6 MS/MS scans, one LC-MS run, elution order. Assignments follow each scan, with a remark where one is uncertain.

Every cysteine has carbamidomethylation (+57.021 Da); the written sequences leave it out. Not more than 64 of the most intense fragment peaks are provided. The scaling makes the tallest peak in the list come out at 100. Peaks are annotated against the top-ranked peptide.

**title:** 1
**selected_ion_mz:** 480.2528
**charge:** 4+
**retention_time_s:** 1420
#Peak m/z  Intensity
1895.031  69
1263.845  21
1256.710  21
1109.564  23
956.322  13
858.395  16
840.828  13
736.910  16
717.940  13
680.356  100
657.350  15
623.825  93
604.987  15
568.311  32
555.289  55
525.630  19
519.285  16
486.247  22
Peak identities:
- 1109.564: y10+
- 555.289: y10++
- 623.825: y11++
- 680.356: y12++
- 736.910: y13++
Proposed peptide: SEGATILHGGSRPEHLEK
Probability: 60%

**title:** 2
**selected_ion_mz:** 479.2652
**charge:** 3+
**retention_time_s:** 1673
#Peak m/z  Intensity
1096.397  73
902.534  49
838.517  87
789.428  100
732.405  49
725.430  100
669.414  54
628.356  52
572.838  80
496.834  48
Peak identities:
- 732.405: y6+
- 789.428: y7+
- 572.838: y11++
- 725.430: y7-CH4SO+
- 838.517: y8-CH4SO+
- 628.356: y12-NH3++
Proposed peptide: YQGGKIGPVM(ox)ITR
Probability: 90%
Monoisotopic mass: 1434.7653 Da

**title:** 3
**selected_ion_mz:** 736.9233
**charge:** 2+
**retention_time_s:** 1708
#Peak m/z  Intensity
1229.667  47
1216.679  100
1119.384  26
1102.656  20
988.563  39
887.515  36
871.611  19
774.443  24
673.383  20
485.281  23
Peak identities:
- 673.383: y7+
- 774.443: y8+
- 887.515: y9+
- 988.563: y10+
- 1216.679: y12+
- 1229.667: b12+
Proposed peptide: KQDITITGASTLPK
Probability: 90%
Monoisotopic mass: 1471.8246 Da

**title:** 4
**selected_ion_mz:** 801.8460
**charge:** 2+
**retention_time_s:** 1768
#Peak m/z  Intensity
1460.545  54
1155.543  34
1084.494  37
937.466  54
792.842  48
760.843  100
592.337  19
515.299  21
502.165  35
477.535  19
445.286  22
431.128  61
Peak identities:
- 592.337: y5+
- 937.466: y8+
- 1084.494: y9+
- 1155.543: y10+
- 431.128: b4-NH3+
- 502.165: b5-NH3+
- 792.842: p-H2O++
Proposed peptide: QGM(ox)DAM(ox)SEEFNIAK
Probability: 90%
Monoisotopic mass: 1601.6702 Da

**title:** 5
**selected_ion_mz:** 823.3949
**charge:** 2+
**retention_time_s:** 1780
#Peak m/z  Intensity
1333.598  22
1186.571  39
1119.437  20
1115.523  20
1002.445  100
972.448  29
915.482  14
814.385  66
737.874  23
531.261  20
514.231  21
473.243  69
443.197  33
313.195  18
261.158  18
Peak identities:
- 261.158: y2+
- 473.243: y4+
- 1002.445: y9+
- 1115.523: y10+
- 1186.571: y11+
- 1333.598: y12+
- 313.195: b3+
- 531.261: b5+
- 915.482: b9+
- 443.197: b4-NH3+
- 514.231: b5-NH3+
- 814.385: p-H2O++
Proposed peptide: QAIM(ox)AIGVDEEPDNK
Probability: 90%
Monoisotopic mass: 1644.7665 Da

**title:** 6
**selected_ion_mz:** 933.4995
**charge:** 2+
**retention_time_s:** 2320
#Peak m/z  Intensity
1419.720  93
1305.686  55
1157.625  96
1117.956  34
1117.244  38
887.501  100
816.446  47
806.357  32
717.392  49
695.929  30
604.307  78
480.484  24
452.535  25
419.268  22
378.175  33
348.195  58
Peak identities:
- 604.307: y5+
- 717.392: y6+
- 816.446: y7+
- 887.501: y8+
- 1157.625: y11+
- 1419.720: y13+
- 348.195: b3+
Proposed peptide: IAYVDFGNVAVLSQQNK
Probability: 90%
Monoisotopic mass: 1864.9683 Da

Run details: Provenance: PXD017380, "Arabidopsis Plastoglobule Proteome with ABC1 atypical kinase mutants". Sample from Arabidopsis thaliana. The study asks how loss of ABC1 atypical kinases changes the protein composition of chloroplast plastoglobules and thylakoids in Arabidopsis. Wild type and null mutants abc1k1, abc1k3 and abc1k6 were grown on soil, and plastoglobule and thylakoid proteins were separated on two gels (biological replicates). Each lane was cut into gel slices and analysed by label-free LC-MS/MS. Protease: trypsin. Spectra were acquired on Q Exactive.